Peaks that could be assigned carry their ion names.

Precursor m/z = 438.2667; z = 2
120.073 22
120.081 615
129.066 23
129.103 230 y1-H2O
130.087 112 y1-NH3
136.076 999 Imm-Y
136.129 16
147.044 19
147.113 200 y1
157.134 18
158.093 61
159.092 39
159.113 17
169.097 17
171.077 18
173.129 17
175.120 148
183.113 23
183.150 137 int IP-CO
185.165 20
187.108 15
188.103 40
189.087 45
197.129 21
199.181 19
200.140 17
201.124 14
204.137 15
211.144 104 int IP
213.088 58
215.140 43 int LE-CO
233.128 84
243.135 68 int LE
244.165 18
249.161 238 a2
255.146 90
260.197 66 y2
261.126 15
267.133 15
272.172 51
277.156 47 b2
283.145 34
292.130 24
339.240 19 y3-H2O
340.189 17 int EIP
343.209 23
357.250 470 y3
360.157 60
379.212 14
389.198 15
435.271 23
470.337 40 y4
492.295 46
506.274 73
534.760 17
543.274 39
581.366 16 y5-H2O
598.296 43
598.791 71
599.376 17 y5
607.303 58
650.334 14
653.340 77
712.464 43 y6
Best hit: YLEIPLK [99%]
PTMs: none
Mass error: +2.8 ppm
Bonds covered: 6 of 6
Source protein: Actin-related protein 8 (ACTR8, Q9H981)
Organism: Homo sapiens
Precursor neutral mass: 874.519 Da
Order taken from the database: none

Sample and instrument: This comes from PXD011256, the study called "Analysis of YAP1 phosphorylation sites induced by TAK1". The sample under study is from Homo sapiens. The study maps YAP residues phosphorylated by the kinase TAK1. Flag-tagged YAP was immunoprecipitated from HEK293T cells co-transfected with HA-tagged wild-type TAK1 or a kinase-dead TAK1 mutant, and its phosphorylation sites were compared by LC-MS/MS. Digest: trypsin. Fragmentation by HCD; spectra measured on LTQ Orbitrap Elite.